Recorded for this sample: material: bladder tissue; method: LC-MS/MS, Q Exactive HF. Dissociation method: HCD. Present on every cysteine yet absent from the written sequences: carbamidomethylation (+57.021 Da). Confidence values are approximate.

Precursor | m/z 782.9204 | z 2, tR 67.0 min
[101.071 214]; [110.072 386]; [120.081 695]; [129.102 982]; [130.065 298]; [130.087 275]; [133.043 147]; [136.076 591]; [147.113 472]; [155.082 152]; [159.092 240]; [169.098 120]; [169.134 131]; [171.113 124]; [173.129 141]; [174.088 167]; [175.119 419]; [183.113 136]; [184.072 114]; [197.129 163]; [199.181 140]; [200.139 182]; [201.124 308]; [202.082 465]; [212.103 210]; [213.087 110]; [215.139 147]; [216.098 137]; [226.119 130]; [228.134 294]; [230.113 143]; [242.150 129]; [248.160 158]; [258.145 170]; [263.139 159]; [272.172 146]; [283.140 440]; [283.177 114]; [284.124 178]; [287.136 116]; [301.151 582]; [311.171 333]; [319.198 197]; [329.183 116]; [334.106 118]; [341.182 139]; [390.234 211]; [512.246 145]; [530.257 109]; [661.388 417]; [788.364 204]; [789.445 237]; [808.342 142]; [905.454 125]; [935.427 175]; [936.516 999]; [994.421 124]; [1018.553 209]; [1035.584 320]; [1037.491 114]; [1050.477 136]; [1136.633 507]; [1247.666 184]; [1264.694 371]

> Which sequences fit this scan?
* NSVQTVFQGTLAATK (confidence 99%)

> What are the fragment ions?
mz,ion
147.113,y1+
248.160,y2+
319.198,y3+
390.234,y4+
661.388,y7+
789.445,y8+
936.516,y9+
1035.584,y10+
1136.633,y11+
1264.694,y12+
202.082,b2+
301.151,b3+
530.257,b5+
129.102,y1-H2O+
130.087,y1-NH3+
1018.553,y10-NH3+
1247.666,y12-NH3+
184.072,b2-H2O+
283.140,b3-H2O+
284.124,b3-NH3+
512.246,b5-H2O+
174.088,a2+
173.129,int TV-CO
183.113,int TV-H2O
197.129,int TL-H2O
200.139,int VQ-CO
201.124,int TV
212.103,int QT-H2O
215.139,int TL
228.134,int VQ
230.113,int QT
287.136,int QGT
311.171,int VQT-H2O
329.183,int VQT
101.071,immonium Q
120.081,immonium F

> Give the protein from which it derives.
E3 ubiquitin-protein ligase RNF213 (RNF213, Q63HN8), residues 897 to 911.